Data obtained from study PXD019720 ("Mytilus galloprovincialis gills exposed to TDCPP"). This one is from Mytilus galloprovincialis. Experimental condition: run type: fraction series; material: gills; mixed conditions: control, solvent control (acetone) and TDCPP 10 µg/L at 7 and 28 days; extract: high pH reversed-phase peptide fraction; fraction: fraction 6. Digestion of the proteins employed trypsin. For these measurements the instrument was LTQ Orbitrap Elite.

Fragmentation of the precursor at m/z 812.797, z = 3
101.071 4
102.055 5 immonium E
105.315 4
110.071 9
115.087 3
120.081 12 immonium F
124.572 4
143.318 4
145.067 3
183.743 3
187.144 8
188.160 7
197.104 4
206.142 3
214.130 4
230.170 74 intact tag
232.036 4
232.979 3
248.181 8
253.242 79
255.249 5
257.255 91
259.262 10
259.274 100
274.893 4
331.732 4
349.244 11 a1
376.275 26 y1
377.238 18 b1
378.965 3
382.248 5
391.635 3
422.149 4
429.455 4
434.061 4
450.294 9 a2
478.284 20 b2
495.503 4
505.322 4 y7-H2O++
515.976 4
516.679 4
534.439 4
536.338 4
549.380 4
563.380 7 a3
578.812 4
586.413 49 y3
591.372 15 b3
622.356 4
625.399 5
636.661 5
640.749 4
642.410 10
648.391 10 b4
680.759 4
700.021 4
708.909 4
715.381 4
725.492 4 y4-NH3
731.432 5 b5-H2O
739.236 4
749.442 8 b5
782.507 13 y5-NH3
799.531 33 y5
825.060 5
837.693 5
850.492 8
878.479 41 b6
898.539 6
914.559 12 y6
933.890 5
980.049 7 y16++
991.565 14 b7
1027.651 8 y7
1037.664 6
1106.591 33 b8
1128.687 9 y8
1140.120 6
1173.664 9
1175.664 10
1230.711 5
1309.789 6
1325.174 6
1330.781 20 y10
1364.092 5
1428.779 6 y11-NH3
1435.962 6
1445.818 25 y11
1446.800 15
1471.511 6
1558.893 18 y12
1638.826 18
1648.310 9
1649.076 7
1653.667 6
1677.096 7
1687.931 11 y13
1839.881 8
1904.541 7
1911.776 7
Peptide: [TMT6plex]-FTLGTEIDTTTLDGRPLK[TMT6plex]
Confidence: 0.99
Mods: a TMT 6/10/11-plex tag on the N-terminus and a TMT 6/10/11-plex tag on K18
Formula: C103[13C]8H184N24[15N]2O34
Calculated monoisotopic mass: 2435.3677 Da
Cleavages seen: 14 of 17
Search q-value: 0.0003
Source protein: Uncharacterized protein (MGAL_10B036217, A0A8B6EYQ6)
Location: 69-86
Protein's organism: Mytilus galloprovincialis
Observed mass: 2435.369 Da